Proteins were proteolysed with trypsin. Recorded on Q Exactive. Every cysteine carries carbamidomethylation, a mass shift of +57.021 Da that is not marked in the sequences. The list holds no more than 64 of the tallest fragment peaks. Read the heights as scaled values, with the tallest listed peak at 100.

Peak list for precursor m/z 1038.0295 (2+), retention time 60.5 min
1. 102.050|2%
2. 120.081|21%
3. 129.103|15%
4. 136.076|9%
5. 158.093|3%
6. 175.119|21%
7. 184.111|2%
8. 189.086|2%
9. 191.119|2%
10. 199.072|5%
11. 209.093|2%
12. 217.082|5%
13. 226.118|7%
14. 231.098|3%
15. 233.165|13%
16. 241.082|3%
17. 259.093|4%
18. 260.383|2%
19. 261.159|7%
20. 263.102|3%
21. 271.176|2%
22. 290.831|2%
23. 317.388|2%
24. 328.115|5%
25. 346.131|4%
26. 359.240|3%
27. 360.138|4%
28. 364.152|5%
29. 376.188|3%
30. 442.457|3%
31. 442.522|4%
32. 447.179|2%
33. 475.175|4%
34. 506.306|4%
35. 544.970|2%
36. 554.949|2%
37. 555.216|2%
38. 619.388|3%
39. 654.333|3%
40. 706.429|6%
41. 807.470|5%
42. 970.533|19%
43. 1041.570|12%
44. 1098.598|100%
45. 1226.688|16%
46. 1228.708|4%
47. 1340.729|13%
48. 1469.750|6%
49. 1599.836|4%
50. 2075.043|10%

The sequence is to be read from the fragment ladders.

Precursor (2+) at m/z 1038.0295: neutral mass 2074.044 Da.

y ions read from the C-terminal end; the starting point is water plus a proton (19.018):
y1 175.119: +156.101 = R
y3 359.240: +184.121 = a gap (could be A + L/I, in either order)
y4 506.306: +147.066 = F
y5 619.388: +113.082 = L/I
y6 706.429: +87.041 = S
y7 807.470: +101.041 = T
y8 970.533: +163.063 = Y
y9 1041.570: +71.037 = A
y10 1098.598: +57.028 = G
y11 1226.688: +128.090 = K
y12 1340.729: +114.041 = N
Subtracting the last y ion from MH+: 734.32 = a gap (residues unknown)

b ions in order from the N-terminus, measured from a proton (1.007):
b2 261.159: +260.152 = a gap (could be F + L/I, in either order)
b3 376.188: +115.029 = D

From b 376.188, y 1340.729 and the neutral mass: 359.14 = a gap (residues unknown)

What the steps support is [260.152]D[359.14]NKGAYTSLF[184.121]R; they leave the rest open. Any L could be I.

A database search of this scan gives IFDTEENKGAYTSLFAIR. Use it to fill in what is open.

- IF: calculated 260.152, observed 260.152
- TEE: calculated 359.133, observed 359.14
- AI: calculated 184.121, observed 184.121
Total: 2074.037 Da calculated, 2074.044 Da from the precursor.

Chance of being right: 0.99
Peak assignments: 1098.598 [y10], 120.081 [imm(F)], 175.119 [y1], 970.533 [y8], 1226.688 [y11], 1340.729 [y12], 233.165 [a2], 1041.570 [y9], 2075.043 [precursor], 136.076 [imm(Y)], 261.159 [b2], 706.429 [y6], 1469.750 [y13], 807.470 [y7], 199.072 [int. DT-H2O], 217.082 [int. DT], 364.152 [int. FDT], 506.306 [y4], 360.138 [int. TEE], 259.093 [int. EE], 231.098 [int. TE], 376.188 [b3], 241.082 [int. EE-H2O], 158.093 [y1-NH3], 263.102 [int. FD], 359.240 [y3], 619.388 [y5], 271.176 [y2-NH3], 189.086 [int. TS]